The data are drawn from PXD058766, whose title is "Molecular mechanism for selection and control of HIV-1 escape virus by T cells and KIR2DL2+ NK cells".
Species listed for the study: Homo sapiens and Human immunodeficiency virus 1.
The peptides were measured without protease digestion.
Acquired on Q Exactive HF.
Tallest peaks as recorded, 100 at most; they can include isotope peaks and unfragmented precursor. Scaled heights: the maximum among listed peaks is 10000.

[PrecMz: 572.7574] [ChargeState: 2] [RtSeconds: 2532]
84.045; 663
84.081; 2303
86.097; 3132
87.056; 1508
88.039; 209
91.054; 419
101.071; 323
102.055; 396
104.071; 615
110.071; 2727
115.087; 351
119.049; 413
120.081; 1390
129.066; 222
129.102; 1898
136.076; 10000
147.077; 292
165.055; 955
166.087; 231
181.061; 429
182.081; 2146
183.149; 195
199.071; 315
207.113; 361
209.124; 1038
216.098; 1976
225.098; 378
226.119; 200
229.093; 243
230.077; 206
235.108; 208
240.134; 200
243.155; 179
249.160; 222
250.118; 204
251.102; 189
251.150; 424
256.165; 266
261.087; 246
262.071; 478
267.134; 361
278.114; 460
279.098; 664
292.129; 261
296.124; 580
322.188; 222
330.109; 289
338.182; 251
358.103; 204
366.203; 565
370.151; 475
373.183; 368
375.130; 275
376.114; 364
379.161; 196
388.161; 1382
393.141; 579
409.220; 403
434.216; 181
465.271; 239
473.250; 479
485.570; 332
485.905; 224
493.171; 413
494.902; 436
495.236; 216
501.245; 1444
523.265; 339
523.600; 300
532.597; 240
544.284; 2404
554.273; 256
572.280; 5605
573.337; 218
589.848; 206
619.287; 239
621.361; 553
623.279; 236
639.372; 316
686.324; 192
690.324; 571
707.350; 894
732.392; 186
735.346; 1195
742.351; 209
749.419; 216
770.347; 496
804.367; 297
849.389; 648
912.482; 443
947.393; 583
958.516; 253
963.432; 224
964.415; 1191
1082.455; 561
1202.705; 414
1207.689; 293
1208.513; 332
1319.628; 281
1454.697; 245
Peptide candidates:
* YSHLAYNNY, almost certain, 99%
Modified residues: none
Theoretical neutral mass: 1143.4985 Da
Precursor error: +1.5 ppm
Explained intensity: 46%
Bond coverage: 6 of 8
Taxon: Homo sapiens
Precursor neutral mass: 1143.500 Da
Peak annotations: 86.097 is immonium L/I | 87.056 is immonium N | 110.071 is immonium H | 136.076 is immonium Y | 182.081 is y1 | 207.113 is int AY-CO | 225.098 is int SH | 229.093 is int NN | 235.108 is int AY | 251.102 is b2 | 251.150 is int HL | 278.114 is y2-H2O | 279.098 is y2-NH3 | 296.124 is y2 | 322.188 is int HLA | 338.182 is int SHL | 370.151 is b3-H2O | 388.161 is b3 | 393.141 is y3-NH3 | 409.220 is int SHLA | 473.250 is a4 | 501.245 is b4 | 554.273 is b5-H2O | 707.350 is a6 | 735.346 is b6 | 849.389 is b7 | 963.432 is b8 | 964.415 is y8-NH3
Probably mixed in: RTDYSFHKFHYLT, charge 3, m/z 572.28; its peaks: 373.183 is b3 | 623.279 is b5 | 770.347 is b6 | 1319.628 is b10